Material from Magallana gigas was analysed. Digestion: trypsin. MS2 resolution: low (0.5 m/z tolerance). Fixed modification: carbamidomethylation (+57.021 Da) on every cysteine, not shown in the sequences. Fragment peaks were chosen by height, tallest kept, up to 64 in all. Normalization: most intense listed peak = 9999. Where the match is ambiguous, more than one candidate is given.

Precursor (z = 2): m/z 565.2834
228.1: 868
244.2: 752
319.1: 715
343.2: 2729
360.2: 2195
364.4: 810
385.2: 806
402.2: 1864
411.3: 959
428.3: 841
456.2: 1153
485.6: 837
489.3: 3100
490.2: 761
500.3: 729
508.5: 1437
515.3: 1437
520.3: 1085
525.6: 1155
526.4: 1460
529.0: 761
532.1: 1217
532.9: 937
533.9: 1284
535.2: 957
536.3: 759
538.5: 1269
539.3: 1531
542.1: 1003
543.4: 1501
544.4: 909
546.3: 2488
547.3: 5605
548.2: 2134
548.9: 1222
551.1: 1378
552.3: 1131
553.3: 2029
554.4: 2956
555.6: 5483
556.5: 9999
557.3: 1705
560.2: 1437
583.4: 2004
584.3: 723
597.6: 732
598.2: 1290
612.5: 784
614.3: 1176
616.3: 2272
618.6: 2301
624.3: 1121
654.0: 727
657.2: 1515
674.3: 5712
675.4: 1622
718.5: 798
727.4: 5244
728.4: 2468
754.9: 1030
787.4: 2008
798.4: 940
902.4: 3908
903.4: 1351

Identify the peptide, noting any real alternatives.
LNDLNAENAR (confidence 99%)

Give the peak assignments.
228.1 -> b2 | 343.2 -> b3 | 360.2 -> y3 | 428.3 -> a4 | 456.2 -> b4 | 489.3 -> y4 | 490.2 -> y4 M+1 | 553.3 -> b5-NH3 | 556.5 -> parent-H2O 2+ | 560.2 -> y5 | 624.3 -> b6-NH3 | 674.3 -> y6 | 675.4 -> y6 M+1 | 787.4 -> y7 | 902.4 -> y8 | 903.4 -> y8 M+1